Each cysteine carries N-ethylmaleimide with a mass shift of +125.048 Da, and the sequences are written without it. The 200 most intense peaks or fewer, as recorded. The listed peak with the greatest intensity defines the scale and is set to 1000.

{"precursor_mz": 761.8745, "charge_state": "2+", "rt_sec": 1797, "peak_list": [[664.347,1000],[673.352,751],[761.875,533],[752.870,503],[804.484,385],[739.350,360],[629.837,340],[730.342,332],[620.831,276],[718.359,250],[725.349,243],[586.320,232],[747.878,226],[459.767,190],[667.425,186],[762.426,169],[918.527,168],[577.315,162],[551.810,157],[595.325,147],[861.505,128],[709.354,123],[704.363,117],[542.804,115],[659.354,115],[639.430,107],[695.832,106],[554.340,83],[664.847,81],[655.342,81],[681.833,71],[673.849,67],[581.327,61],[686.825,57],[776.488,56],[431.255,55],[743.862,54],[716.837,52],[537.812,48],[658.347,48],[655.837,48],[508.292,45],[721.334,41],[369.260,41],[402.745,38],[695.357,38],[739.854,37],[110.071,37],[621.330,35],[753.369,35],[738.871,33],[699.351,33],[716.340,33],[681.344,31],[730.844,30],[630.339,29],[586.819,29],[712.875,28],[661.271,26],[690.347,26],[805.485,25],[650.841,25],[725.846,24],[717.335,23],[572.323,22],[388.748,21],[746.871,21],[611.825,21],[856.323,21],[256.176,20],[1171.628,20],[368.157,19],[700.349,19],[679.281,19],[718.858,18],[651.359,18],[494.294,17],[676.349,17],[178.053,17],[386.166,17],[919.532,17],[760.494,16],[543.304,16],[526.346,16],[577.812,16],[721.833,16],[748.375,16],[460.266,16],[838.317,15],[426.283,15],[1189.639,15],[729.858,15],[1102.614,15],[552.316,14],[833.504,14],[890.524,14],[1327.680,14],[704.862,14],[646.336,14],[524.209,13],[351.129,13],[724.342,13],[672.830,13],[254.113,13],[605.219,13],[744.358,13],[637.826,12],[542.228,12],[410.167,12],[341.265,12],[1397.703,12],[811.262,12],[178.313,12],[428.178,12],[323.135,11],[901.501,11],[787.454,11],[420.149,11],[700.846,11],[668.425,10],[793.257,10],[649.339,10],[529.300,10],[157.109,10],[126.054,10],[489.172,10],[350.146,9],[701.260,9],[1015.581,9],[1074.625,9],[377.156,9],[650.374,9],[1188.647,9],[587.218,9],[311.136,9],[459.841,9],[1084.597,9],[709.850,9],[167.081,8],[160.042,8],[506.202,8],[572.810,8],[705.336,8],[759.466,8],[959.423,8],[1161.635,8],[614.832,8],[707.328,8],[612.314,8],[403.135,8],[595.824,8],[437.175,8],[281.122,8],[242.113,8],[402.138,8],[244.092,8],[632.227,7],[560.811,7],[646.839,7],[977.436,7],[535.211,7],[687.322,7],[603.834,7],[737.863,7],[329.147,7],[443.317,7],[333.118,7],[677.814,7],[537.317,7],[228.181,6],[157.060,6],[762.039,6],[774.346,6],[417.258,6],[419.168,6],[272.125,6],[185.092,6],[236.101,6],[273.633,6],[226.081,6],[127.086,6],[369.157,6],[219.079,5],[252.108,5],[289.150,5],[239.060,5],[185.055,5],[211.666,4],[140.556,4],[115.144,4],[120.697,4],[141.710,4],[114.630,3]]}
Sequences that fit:
1. RVLGQLHGGPSSCS 0.99
Formula: C63H103N21O21S | Calculated mass: 1521.7358 Da | Precursor error: -0.9 ppm | Explained intensity: 36% | Cleavages seen: 12 of 13 | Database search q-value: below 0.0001 | Observed mass: 1521.734 Da | Order taken from the database: R1-V2
Explained peaks: immonium H 110.071, a2 228.181, int(GPS) 242.113, int(HGG) 252.108, int(PSS-H2O) 254.113, b2 256.176, int(PSS) 272.125, int(GPSS) 329.147, a3 341.265, b3 369.260, b7²⁺ 402.745, b4 426.283, b8²⁺ 431.255, b9²⁺ 459.767, b9²⁺ M+1 460.266, b10²⁺ 508.292, a5 526.346, b5-NH3 537.317, b11-H2O²⁺ 542.804, b11-H2O²⁺ M+1 543.304, b11²⁺ 551.810, b11²⁺ M+1 552.316, b5 554.340, b12-H2O²⁺ 586.320, b12-H2O²⁺ M+1 586.819, y5-H2O 587.218, b12²⁺ 595.325, b12²⁺ M+1 595.824, y5 605.219, a6 639.430, b6 667.425, b6 M+1 668.425, y7-H2O 701.260, b13²⁺ 709.354, b13²⁺ M+1 709.850, precursor-H2O²⁺ 752.870, precursor-H2O²⁺ M+1 753.369, precursor²⁺ 761.875, a7 776.488, b7-NH3 787.454, b7 804.484, b7 M+1 805.485, y8-H2O 838.317, y8 856.323, b8 861.505, b9-NH3 901.501, b9 918.527, b9 M+1 919.532, b10 1015.581, b11-H2O 1084.597, b11 1102.614, b12-H2O 1171.628, b12 1189.639

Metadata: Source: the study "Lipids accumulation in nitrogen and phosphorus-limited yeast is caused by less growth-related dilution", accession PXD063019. Organisms in this study: Yarrowia lipolytica and Rhodotorula toruloides. Experimental condition: strain: IFO0880; material: cells; method: label-free data-dependent acquisition, Orbitrap Fusion Lumos. The enzyme used for digestion was trypsin. Which fragmentation method? HCD.